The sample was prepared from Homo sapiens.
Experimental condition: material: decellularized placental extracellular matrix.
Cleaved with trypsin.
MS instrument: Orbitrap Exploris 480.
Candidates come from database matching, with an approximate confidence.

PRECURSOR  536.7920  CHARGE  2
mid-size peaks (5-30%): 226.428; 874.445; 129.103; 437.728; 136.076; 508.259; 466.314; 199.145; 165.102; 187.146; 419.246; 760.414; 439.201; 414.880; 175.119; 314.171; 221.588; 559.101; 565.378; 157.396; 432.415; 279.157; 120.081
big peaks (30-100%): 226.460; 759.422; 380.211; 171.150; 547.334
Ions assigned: 175.119 -> y1 | 419.246 -> y3 | 547.334 -> y4 | 759.422 -> y6 | 380.211 -> y6++ | 874.445 -> y7 | 437.728 -> y7++ | 199.145 -> b2 | 314.171 -> b3 | 171.150 -> a2 | 120.081 -> immonium F
Shortlist:
  VVDPDKPFR: almost certain, 99%
Mods: none
Chemical formula: C49H77N13O14
Calculated monoisotopic mass: 1071.5713 Da
Precursor error: -1.7 ppm
Intensity explained: 45%
Bond coverage: 5 of 8
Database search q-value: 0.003
Organism: Homo sapiens
Measured neutral mass: 1071.569 Da
Specificity: one end was not made by the enzyme
Residues the ladder does not order: P4-D5, P7-F8